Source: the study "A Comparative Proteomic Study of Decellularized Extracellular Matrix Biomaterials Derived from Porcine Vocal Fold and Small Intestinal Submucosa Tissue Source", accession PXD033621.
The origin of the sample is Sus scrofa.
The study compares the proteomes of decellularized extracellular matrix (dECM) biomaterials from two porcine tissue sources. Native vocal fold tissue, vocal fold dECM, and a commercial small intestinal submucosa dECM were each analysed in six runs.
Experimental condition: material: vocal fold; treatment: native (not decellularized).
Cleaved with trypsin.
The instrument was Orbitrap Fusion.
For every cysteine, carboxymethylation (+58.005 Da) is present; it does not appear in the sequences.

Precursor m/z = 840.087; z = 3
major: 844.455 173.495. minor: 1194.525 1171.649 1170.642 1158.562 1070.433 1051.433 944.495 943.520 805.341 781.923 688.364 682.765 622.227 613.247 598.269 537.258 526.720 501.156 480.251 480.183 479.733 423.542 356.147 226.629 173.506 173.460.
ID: SSSVRGGSGWGAGMAGGLVGVGGIQGEK (60%)
Precursor neutral mass: 2517.239 Da
Annotated peaks: 688.364: y7, 844.455: y9, 943.520: y10, 1170.642: y13